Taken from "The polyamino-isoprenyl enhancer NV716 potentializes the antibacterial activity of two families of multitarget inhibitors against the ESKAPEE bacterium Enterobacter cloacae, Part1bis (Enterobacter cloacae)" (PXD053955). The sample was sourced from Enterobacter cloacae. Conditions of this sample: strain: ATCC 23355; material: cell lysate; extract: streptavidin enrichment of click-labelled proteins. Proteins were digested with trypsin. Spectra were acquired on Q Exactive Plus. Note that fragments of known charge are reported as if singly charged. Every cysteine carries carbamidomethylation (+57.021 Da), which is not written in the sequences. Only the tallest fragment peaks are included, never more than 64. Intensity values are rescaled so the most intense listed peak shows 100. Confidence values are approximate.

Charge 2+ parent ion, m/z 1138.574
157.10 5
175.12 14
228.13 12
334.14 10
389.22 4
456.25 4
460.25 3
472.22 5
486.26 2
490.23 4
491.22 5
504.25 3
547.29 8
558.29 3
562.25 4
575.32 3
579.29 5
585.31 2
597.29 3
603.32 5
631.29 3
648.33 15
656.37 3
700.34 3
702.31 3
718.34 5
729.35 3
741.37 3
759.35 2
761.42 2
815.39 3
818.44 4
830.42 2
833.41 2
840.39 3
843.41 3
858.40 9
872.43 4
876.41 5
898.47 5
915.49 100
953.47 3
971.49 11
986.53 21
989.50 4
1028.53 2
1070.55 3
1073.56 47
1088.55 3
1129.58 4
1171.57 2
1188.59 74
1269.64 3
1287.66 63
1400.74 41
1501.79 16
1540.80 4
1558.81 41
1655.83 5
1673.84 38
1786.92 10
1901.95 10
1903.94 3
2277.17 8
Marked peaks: 175.12 (y1 +R) | 389.22 (y3 +VD) | 460.25 (y4 +A) | 547.29 (y5 +S) | 648.33 (y6 +T) | 761.42 (y7 +L) | 818.44 (y8 +G) | 915.49 (y9 +P) | 986.53 (y10 +A) | 1073.56 (y11 +S) | 1188.59 (y12 +D) | 1287.66 (y13 +V) | 1400.74 (y14 +L) | 1501.79 (y15 +T) | 1558.81 (y16 +G) | 1673.84 (y17 +D) | 1786.92 (y18 +L) | 1901.95 (y19 +D) | 157.10 (b2 +GV) | 228.13 (b3 +A) | 490.23 (b5 +FD) | 603.32 (b6 +L) | 718.34 (b7 +D) | 876.41 (b9 +GT) | 989.50 (b10 +L) | 898.47 (y9-NH3) | 1171.57 (y12-NH3) | 1269.64 (y13-H2O) | 1540.80 (y16-H2O) | 1655.83 (y17-H2O) | 472.22 (b5-H2O) | 585.31 (b6-H2O) | 700.34 (b7-H2O) | 858.40 (b9-H2O) | 971.49 (b10-H2O) | 1070.55 (b11-H2O) | 575.32 (a6) | 1129.58 (precursor-H2O++) | 334.14 (internal AFD) | 456.25 (internal PGLTS) | 491.22 (internal FDLD)
Assignment: GVAFDLDGTLVDSAPGLTSAVDR (99%)
PTMs: none | Cleavages seen: 20 of 22 | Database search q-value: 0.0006 | Protein match: Phosphoglycolate phosphatase (gph, A0A7H8UC91) | Observed mass: 2275.133 Da